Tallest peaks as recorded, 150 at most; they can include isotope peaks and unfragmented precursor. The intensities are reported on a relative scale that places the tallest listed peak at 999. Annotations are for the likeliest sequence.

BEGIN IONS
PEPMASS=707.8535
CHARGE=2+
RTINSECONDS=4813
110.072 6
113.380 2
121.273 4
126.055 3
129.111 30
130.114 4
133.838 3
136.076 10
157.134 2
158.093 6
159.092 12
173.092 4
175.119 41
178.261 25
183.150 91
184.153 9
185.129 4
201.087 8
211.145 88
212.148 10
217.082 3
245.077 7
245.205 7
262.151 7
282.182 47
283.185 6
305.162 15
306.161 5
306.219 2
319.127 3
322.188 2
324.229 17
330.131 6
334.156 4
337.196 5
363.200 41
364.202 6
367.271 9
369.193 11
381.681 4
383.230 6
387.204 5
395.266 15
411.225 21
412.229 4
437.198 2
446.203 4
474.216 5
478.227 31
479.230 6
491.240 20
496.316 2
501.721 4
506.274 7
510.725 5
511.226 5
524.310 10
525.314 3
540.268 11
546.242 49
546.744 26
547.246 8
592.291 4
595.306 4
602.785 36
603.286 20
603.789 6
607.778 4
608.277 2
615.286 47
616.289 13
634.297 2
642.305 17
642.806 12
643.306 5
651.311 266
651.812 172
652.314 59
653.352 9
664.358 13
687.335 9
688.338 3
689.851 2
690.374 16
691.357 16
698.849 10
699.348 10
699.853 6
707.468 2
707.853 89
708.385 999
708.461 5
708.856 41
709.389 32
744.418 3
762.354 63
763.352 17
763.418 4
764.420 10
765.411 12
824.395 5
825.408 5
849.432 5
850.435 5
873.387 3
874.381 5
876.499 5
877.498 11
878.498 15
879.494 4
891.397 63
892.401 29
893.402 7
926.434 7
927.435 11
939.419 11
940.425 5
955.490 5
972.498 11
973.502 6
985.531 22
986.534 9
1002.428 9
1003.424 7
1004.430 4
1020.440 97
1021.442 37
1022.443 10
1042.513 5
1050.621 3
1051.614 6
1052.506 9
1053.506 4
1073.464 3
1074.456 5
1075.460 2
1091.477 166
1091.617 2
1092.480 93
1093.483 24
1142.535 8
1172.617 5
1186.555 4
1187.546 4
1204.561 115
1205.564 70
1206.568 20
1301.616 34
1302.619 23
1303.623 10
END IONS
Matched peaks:
110.072,imm H
157.134,int LA-CO
158.093,y1-NH3
173.092,int AE-CO
175.119,y1
183.150,a2
184.153,a2 iso1
185.129,int LA
201.087,int AE
211.145,b2
212.148,b2 iso1
217.082,int DT
262.151,y2
282.182,int PLA
283.185,int PLA iso1
306.219,b3-H2O
324.229,b3
330.131,int AEE
363.200,y3
364.202,y3 iso1
367.271,a4
381.681,y6^2
395.266,b4
411.225,int PLAE
412.229,int PLAE iso1
437.198,y7-H2O^2
446.203,y7^2
478.227,y4
479.230,y4 iso1
496.316,a5
501.721,y8-H2O^2
510.725,y8^2
511.226,y8^2 iso1
524.310,b5
525.314,b5 iso1
540.268,int PLAEE
546.242,y9^2
546.744,y9^2 iso1
547.246,y9^2 iso2
602.785,y10^2
603.286,y10^2 iso1
603.789,y10^2 iso2
615.286,y5
616.289,y5 iso1
642.305,y11-H2O^2
642.806,y11-H2O^2 iso1
643.306,y11-H2O^2 iso2
651.311,y11^2
651.812,y11^2 iso1
652.314,y11^2 iso2
653.352,b6
687.335,int PLAEEF
688.338,int PLAEEF iso1
698.849,precursor-H2O^2
699.348,precursor-H2O^2 iso1
699.853,precursor-H2O^2 iso2
707.853,precursor^2
762.354,y6
763.352,y6 iso1
873.387,y7-H2O
891.397,y7
892.401,y7 iso1
893.402,y7 iso2
1002.428,y8-H2O
1003.424,y8-H2O iso1
1004.430,y8-H2O iso2
1020.440,y8
1021.442,y8 iso1
1022.443,y8 iso2
1052.506,b9
1053.506,b9 iso1
1073.464,y9-H2O
1074.456,y9-NH3
1075.460,y9-NH3 iso1
1091.477,y9
1092.480,y9 iso1
1093.483,y9 iso2
1186.555,y10-H2O
1187.546,y10-NH3
1204.561,y10
1205.564,y10 iso1
1206.568,y10 iso2
1301.616,y11
1302.619,y11 iso1
1303.623,y11 iso2
Likeliest peptide: IPLAEEFHDTSR, 99%
Precursor mass error: +2.5 ppm; Cleavages seen: 11 of 11; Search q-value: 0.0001; Protein match: Diaminopimelate epimerase (dapF, Q2K386); Protein positions: 129-140

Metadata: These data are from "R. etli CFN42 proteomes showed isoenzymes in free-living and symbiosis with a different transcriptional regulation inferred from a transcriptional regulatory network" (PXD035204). The biological material was derived from Rhizobium etli CFN 42. The sample: strain: CFN42; material: free-living cells; setting: free-living culture; time: 6 h growth; medium: minimal medium with ammonium chloride and succinate. Digestion of the proteins employed trypsin. Acquired on LTQ with HCD.